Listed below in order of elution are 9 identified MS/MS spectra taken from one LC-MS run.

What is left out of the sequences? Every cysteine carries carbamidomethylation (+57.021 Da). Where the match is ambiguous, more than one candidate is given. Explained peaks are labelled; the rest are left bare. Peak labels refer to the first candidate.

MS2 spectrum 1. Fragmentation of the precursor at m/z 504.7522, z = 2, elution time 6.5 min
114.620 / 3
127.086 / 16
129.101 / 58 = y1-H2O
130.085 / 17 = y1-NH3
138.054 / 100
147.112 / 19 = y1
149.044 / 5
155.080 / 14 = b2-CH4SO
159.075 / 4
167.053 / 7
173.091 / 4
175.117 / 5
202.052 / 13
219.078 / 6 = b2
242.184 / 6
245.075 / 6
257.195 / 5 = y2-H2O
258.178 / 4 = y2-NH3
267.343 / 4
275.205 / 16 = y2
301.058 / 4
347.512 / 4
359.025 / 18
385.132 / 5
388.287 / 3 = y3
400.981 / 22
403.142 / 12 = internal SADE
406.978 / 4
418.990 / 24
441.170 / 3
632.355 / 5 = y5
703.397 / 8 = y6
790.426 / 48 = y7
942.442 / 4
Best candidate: AM(ox)SADEIKK (high)

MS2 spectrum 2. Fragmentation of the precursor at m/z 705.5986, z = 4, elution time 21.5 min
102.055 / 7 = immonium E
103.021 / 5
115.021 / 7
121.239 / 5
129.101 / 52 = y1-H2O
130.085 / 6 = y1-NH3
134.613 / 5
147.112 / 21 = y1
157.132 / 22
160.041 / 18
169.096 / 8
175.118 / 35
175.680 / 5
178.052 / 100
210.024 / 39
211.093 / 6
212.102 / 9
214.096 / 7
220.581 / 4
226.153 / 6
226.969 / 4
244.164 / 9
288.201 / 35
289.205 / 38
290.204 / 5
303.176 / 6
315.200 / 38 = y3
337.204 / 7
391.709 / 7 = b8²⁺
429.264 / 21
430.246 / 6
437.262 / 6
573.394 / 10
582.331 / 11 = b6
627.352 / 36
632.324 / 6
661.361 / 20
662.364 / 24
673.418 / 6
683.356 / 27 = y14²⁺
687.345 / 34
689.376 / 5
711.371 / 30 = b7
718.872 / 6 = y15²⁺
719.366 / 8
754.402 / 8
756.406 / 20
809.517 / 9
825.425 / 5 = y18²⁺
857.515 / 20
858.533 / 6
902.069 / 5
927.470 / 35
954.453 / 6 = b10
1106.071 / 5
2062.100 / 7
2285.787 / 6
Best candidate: RVSAPAEAGDSEAAAAPEPARAAESAAPAK (fairly high)

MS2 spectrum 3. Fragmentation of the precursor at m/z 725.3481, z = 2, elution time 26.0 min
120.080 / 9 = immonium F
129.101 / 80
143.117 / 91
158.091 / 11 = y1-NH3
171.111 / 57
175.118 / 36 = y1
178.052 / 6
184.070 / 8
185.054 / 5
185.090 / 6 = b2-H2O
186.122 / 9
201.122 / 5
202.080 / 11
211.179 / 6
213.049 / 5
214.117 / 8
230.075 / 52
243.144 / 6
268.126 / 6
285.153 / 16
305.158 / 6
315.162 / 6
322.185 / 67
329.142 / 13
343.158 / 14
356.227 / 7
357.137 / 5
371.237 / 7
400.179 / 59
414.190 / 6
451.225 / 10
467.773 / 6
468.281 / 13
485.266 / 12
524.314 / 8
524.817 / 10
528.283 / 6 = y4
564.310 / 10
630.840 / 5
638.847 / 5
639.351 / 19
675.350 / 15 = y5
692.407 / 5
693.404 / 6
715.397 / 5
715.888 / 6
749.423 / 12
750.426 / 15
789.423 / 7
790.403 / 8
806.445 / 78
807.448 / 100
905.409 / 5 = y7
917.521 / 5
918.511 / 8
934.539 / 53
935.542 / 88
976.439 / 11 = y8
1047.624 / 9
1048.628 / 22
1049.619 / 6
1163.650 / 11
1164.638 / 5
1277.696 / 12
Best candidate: TTTAVADDFPQQR (fairly high)
Further peaks fit a co-eluting peptide: AVNDIKGGKIEFR, 2+, precursor 723.90. Ions: b2 171.111, b3 285.153, y2 322.185, b4 400.179, y3 451.225, y4 564.310, y5 692.407, y6 749.423, y7 806.445, y8 934.539, y9 1047.624

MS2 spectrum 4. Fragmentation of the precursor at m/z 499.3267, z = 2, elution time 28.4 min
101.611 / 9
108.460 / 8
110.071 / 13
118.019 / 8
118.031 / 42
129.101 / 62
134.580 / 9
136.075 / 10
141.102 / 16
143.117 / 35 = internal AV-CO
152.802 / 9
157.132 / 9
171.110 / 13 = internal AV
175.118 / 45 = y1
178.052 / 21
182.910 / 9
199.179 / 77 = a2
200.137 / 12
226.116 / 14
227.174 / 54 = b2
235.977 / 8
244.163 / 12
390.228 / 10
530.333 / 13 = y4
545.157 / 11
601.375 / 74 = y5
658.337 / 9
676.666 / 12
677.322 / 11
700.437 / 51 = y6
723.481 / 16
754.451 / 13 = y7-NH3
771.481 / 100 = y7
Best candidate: ILAVANKLR (high)

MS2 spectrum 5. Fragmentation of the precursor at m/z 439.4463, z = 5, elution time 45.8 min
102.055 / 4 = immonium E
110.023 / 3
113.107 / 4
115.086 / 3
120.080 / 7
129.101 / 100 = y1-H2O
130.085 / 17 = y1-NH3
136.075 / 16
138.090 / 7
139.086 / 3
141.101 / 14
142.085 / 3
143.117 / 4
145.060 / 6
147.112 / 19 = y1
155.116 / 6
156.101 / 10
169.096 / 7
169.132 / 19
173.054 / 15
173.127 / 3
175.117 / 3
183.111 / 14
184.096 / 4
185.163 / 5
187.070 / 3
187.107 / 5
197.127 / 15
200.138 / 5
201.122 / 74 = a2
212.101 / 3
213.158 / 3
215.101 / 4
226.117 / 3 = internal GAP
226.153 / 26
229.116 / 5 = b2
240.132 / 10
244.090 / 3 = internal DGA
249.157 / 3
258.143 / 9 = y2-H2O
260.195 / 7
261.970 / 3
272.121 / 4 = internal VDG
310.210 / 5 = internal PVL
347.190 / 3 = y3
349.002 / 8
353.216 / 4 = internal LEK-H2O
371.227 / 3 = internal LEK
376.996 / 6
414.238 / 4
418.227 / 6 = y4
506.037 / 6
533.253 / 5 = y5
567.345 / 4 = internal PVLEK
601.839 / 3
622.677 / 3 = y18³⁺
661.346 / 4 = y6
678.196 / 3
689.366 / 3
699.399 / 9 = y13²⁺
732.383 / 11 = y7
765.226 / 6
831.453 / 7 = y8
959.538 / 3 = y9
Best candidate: DLVDGAPKPVLEKVAKDAAEK (high)

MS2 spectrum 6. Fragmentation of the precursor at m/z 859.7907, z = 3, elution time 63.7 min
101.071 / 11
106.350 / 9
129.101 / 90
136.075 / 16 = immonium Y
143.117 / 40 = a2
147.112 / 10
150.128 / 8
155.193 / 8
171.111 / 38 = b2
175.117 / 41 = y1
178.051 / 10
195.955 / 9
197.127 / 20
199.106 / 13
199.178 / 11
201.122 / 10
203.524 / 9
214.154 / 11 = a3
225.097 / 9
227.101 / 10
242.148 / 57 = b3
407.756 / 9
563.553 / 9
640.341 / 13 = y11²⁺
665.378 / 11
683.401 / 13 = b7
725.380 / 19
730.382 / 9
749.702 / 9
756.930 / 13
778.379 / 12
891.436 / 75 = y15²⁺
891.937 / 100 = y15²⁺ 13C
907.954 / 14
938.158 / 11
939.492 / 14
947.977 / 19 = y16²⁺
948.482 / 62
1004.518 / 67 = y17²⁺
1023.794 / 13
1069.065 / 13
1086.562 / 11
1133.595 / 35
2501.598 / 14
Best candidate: GLAAEKLLPEFEGREKEISAAYR (fairly high)

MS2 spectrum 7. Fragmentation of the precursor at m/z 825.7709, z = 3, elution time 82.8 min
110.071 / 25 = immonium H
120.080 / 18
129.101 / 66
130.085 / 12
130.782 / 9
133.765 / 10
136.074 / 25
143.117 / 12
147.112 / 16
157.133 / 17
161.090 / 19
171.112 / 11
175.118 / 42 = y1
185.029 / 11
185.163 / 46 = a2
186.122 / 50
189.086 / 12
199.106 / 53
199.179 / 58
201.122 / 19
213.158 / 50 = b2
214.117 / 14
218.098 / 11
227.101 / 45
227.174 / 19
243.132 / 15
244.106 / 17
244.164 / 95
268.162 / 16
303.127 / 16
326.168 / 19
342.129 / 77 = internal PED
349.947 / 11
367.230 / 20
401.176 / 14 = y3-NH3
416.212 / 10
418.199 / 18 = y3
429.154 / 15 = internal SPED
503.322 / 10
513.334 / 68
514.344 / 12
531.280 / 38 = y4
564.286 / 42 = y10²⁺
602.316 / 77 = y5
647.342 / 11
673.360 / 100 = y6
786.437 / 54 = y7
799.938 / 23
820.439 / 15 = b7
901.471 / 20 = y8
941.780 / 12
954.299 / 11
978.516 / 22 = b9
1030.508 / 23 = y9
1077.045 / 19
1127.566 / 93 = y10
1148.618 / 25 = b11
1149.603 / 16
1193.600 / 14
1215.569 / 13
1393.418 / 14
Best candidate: VLIEIHDTGIGLSPEDLAAINER (high)

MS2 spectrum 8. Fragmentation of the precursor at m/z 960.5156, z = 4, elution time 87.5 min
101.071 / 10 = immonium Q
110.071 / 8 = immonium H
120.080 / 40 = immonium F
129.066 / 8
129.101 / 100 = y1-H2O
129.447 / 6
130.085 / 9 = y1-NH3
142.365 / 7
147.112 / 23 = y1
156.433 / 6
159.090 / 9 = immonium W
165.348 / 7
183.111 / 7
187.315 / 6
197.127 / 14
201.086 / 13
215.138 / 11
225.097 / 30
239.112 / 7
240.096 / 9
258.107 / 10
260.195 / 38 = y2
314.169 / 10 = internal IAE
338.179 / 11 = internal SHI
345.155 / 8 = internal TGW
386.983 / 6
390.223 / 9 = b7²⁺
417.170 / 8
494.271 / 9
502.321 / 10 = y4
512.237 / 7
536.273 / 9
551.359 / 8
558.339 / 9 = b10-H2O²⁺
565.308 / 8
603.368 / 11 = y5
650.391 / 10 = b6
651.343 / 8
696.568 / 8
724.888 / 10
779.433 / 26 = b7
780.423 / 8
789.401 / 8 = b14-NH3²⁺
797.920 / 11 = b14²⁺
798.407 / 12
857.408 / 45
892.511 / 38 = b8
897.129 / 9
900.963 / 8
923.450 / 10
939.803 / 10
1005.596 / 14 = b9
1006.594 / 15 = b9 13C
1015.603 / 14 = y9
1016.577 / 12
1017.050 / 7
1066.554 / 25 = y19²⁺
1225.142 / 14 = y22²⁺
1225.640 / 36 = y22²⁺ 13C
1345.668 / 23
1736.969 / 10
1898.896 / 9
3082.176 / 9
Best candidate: IKSHIAEILQQEGFITGWKTEDAEVGKNLTLELK (fairly high)

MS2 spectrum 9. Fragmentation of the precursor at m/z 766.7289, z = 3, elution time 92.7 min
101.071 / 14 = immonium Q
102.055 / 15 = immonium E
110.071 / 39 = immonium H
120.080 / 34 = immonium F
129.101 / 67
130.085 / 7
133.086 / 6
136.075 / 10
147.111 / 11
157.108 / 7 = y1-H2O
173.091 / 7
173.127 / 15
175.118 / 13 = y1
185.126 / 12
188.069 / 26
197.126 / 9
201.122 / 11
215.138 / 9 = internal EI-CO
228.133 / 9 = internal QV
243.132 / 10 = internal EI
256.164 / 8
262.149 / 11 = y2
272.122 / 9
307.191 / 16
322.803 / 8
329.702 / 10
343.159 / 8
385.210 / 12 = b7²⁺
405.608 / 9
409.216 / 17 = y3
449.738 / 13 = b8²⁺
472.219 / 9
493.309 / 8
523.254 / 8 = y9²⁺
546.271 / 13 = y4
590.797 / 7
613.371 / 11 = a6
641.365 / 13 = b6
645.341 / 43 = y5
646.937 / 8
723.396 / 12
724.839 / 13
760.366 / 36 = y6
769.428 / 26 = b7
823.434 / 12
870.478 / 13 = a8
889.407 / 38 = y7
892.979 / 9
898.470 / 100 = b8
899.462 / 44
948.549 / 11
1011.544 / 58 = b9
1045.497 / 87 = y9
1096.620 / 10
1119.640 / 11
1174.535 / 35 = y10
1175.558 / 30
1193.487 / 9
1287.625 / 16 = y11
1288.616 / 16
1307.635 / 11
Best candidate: SGLRQVQEILEGVEDVHFSR (high)

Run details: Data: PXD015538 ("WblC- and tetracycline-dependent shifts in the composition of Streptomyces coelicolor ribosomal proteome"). Species of origin: Streptomyces coelicolor A3(2). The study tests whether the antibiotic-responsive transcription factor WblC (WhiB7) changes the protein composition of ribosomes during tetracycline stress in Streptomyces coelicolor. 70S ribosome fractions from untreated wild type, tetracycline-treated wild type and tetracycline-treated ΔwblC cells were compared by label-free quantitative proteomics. YEME cultures treated with 0.25 µg/ml tetracycline for 2 h; 70S ribosomes purified by sucrose gradient, urea denatured, reduced, alkylated, trypsin digested, C18 cleaned; nanoLC C18 100 min gradient, Q Exactive HCD, label-free quantification in MaxQuant. Sample details: strain: A3(2); material: 70S ribosome fraction; genotype: wild type; treatment: untreated. Cleaved with trypsin. Recorded with HCD fragmentation (instrument: Q Exactive).